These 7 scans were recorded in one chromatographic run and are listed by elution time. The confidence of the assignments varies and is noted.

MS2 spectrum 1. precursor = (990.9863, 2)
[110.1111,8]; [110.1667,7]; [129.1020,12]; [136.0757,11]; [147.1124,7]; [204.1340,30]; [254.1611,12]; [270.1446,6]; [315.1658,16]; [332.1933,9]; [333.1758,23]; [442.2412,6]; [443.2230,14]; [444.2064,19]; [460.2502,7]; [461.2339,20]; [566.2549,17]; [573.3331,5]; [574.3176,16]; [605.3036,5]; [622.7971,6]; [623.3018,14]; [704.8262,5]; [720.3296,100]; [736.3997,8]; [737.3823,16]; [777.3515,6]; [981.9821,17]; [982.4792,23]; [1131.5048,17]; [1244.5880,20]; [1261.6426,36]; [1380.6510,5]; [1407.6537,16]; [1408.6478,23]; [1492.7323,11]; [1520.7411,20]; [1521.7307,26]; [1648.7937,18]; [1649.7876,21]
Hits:
  RPSYTN[+0.9840]GPQEIYIQQ[+0.9840]GK: likely, 70%
  RPSYTN[+0.9840]GPQEIYIQ[+0.9840]QGK: unlikely, 25%
  RPSYTN[+0.9840]GPQEIYIQQGK as its M+1 isotope: unlikely, 5%
Peak assignments, assuming the first:
147.1124	y1 +K
204.1340	y2 +G
333.1758	y3 +Q[+0.9840]
461.2339	y4 +Q
574.3176	y5 +I
737.3823	y6 +Y
1261.6426	y11
254.1611	b2 +RP
605.3036	b5 +SYT
720.3296	b6 +N[+0.9840]
777.3515	b7 +G
1131.5048	b10 +PQE
566.2549	b10 2+
1244.5880	b11 +I
622.7971	b11 2+
1407.6537	b12 +Y
1520.7411	b13 +I
1648.7937	b14 +Q
129.1020	y1-H2O
315.1658	y3-H2O
443.2230	y4-H2O
444.2064	y4-NH3
1492.7323	a13
981.9821	parent-H2O 2+
982.4792	parent-NH3 2+
136.0757	Imm-Y
1408.6478	b12 isotope
1649.7876	b14 isotope

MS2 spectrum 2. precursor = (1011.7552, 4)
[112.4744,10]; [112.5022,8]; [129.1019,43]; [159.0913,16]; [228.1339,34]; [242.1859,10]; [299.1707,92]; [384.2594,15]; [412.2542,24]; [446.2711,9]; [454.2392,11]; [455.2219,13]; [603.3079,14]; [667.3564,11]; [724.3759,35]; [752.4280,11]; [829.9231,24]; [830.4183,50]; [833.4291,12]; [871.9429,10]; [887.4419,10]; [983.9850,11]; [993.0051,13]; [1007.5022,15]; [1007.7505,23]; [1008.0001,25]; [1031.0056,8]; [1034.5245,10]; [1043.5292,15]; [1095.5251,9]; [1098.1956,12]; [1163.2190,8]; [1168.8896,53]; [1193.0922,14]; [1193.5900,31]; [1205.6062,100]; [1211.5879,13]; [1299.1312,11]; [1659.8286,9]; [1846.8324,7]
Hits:
  LNALKPDNRIESEGGFIETWNPN[+0.9840]NKPFQC[+57.0215]AGVALSR: likely, 75%
  LNALKPDNRIESEGGFIETWNPNN[+0.9840]KPFQC[+57.0215]AGVALSR: unlikely, 5%
The peaks do not settle the modification site.
Peak assignments, assuming the first:
446.2711	y4
833.4291	y8
1205.6062	y11 +PFQ
603.3079	y11 2+
667.3564	y12 2+ +K
724.3759	y13 2+ +N
1659.8286	y15 +PN[+0.9840]
830.4183	y15 2+
887.4419	y16 2+ +N
1031.0056	y18 2+ +TW
1095.5251	y19 2+ +E
1098.1956	y29 3+
1168.8896	y31 3+ +PD
1211.5879	y32 3+ +K
228.1339	b2 +LN
299.1707	b3 +A
412.2542	b4 +L
752.4280	b7 +KPD
1193.0922	b21 2+
1299.1312	b23 2+ +PN[+0.9840]
1034.5245	b19-NH3 2+
384.2594	a4
1007.5022	parent-NH3 4+
242.1859	internal-LK
455.2219	internal-KPDN
159.0913	Imm-W
1007.7505	parent-NH3 4+ isotope
1008.0001	parent-NH3 4+ 2nd isotope
1193.5900	b21 2+ isotope

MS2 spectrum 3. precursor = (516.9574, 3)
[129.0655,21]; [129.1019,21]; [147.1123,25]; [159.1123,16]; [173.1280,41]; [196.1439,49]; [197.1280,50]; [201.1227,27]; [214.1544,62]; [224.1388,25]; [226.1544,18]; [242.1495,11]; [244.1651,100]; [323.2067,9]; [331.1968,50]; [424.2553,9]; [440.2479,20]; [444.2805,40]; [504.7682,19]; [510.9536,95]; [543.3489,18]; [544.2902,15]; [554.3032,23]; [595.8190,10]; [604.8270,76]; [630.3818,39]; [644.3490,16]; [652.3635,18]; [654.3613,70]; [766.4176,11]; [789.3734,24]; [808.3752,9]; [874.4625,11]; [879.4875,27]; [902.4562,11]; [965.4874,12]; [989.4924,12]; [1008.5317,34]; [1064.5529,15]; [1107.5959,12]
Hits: unidentified

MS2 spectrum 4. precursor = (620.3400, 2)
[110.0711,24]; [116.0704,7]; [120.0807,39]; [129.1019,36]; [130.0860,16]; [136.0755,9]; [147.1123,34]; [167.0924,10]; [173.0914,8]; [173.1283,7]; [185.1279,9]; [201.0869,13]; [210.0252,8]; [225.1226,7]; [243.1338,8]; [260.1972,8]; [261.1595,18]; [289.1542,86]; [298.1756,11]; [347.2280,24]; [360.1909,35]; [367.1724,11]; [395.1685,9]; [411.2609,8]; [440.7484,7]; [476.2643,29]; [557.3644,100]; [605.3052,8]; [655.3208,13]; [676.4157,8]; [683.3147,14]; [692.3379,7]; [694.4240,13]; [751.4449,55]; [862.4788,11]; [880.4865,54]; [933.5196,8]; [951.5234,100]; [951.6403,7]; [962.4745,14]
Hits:
  [+27.9949]-FIAEGHPLSLK: likely, 80%
Peak assignments:
147.1123	y1 +K
260.1972	y2 +L
347.2280	y3 +S
557.3644	y5 +PL
694.4240	y6 +H
751.4449	y7 +G
880.4865	y8 +E
440.7484	y8 2+
951.5234	y9 +A
476.2643	y9 2+
289.1542	b2 +[+27.9949]-FI
360.1909	b3 +A
683.3147	b6 +EGH
129.1019	y1-H2O
130.0860	y1-NH3
676.4157	y6-H2O
862.4788	y8-H2O
933.5196	y9-H2O
962.4745	b9-H2O
261.1595	a2
655.3208	a6
173.0914	internal-AE-CO
185.1279	internal-IA
201.0869	internal-AE
298.1756	internal-PLS
395.1685	internal-AEGH
411.2609	internal-PLSL
110.0711	Imm-H
120.0807	Imm-F

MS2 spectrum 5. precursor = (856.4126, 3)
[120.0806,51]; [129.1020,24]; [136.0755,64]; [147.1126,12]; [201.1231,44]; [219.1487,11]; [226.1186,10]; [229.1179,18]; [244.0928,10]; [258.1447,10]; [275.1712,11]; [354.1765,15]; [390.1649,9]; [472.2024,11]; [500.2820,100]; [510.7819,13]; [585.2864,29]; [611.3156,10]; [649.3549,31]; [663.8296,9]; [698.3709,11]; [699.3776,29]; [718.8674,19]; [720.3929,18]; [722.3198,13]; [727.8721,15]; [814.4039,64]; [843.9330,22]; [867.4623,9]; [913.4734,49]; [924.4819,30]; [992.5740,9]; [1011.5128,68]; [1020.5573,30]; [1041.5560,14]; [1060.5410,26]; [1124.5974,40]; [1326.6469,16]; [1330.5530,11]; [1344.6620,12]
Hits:
  GKQQEEENEGSNILSGFAP[+15.9949]EFLK: unlikely, 35%
Peak assignments:
147.1126	y1 +K
649.3549	y5
720.3929	y6 +A
867.4623	y7 +F
924.4819	y8 +G
1011.5128	y9 +S
1124.5974	y10 +L
1330.5530	b12
722.3198	b13 2+ +I
129.1020	y1-H2O
258.1447	internal-LSG
390.1649	internal-P[+15.9949]EF
120.0806	Imm-F

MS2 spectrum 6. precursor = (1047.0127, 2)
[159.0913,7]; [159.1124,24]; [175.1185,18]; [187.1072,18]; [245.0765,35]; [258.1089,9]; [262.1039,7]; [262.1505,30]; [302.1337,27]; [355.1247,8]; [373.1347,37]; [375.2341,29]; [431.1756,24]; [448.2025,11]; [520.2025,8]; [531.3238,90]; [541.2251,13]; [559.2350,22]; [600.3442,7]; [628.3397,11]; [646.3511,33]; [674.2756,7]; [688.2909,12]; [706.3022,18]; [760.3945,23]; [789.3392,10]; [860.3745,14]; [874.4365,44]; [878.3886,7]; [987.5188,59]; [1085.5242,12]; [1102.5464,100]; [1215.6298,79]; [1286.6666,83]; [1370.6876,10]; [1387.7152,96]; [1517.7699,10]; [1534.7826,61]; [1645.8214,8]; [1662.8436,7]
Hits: unknown

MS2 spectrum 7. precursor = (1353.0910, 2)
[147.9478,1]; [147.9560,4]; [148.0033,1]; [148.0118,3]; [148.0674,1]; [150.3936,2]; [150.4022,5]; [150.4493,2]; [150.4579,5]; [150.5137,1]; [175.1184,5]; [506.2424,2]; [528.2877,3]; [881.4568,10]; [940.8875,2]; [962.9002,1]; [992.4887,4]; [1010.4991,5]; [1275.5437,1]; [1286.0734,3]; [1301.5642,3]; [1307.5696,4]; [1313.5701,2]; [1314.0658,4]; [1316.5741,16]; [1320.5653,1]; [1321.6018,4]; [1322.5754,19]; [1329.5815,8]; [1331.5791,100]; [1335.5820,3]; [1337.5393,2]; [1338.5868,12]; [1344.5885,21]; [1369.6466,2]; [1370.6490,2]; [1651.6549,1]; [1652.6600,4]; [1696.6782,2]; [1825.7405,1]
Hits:
  GIFGMIYPGC[+57.0215]PSTFEEPQQPQQR plus a calcium ion in place of two protons (+37.947 Da), site not determined: possible, 40%
Peak assignments:
175.1184	y1 +R
528.2877	y4 +PQQ
881.4568	y7 +PQQ
1010.4991	y8 +E
506.2424	b5
992.4887	y8-H2O
1344.5885	parent-NH3 2+

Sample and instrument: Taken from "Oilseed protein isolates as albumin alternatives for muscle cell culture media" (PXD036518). Alkaline extraction (pH 12.5), acid precipitation (pH 4.5), resolubilization at pH 7.2, 3 kDa ultrafiltration; DTT/IAA, S-trap trypsin digestion; nanoLC C18 100-min gradient, Orbitrap Exploris 480 DDA. Sample conditions: organism: Glycine max; material: soybean protein isolate; extract: alkaline extraction, acid precipitation, soluble at pH 7.2, ultrafiltration 3 kDa. Enzyme: trypsin. Spectra were acquired by HCD fragmentation; the instrument was Orbitrap Exploris 480.